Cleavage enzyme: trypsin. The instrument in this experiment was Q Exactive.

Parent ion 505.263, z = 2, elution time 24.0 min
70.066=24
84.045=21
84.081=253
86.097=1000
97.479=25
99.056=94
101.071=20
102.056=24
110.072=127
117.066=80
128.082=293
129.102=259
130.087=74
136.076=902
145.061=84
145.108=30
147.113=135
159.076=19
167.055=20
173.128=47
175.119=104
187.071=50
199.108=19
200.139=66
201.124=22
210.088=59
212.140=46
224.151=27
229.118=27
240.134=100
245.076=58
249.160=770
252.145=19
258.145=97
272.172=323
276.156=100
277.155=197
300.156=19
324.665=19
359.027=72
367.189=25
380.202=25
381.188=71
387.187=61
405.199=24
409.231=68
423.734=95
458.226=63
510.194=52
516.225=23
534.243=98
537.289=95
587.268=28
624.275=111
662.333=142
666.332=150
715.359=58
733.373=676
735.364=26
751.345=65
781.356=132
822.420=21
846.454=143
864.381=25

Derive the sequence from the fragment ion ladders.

Precursor (2+) at m/z 505.263: neutral mass 1008.511 Da.

y series, reading in from the C-terminus, initial value water plus a proton (19.018):
y1 147.113: +128.095 = K
y2 276.156: +129.043 = E
y3 405.199: +129.043 = E
y4 534.243: +129.044 = E
y5 662.333: +128.090 = K
y6 733.373: +71.040 = A
y7 846.454: +113.081 = L/I
The last y ion falls 163.06 short of MH+, which corresponds to Y

The sequence assigned to this spectrum is YLAKEEEK, and its computed mass is 1008.513 Da. The masses do not tell L from I, so that choice is not read from the ladders.

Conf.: 99%
Fragment matches: immonium L/I 86.097; immonium Y 136.076; a2 249.160; y6 733.373; y1-H2O 129.102; immonium K-NH3 84.081; b2 277.155; y7 846.454; y5 662.333; y1 147.113; y2 276.156; y4 534.243; y2-H2O 258.145; y7++ 423.734; y1-NH3 130.087; AK internal 200.139; AKEE internal 458.226; y3-H2O 387.187; y6-H2O 715.359; y6++ 367.189; immonium E 102.056; y3 405.199; y4-H2O 516.225; immonium E-H2O 84.045